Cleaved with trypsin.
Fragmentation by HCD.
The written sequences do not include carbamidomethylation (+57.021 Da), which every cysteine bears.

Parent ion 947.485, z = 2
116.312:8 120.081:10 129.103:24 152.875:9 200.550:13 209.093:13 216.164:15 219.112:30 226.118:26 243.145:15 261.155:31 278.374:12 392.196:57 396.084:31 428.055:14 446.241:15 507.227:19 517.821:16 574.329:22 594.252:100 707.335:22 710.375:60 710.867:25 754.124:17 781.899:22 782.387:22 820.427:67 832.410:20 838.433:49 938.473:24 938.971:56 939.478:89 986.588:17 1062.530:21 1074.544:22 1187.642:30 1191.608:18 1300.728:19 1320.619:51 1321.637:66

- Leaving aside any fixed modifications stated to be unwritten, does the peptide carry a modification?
  Modifications to report: none.

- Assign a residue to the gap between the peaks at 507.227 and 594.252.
  A gap of 87.025 fits serine (S), residue mass 87.032.

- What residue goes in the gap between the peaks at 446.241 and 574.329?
  Observed 128.088, residue mass 128.095, matched to lysine (K).

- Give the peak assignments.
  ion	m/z
y2+ +NK	261.155
y3+ +M	392.196
y4+ +D	507.227
y5+ +S	594.252
y6+ +L	707.335
y7+ +L	820.427
y9+ +EI	1062.530
y10+ +E	1191.608
y11+ +E	1320.619
y13++ +NK	781.899
y14++ +I	838.433
b2+ +FA	219.112
b4+ +IN	446.241
b5+ +K	574.329
b7+ +EE	832.410
b9+ +EI	1074.544
b10+ +L	1187.642
b11+ +L	1300.728
y1-H2O+	129.103
y2-H2O+	243.145
p-H2O++	938.473
p-NH3++	938.971
imm. F	120.081
p-NH3++ iso1	939.478

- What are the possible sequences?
  FAINKEEEILLSDMNK (prob. 0.99)

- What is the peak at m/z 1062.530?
  m/z 1062.530, ion y9+, the last 9 residues (EILLSDMNK), charge 1+.

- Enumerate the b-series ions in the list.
  b2, b4, b5, b7, b9, b10 and b11.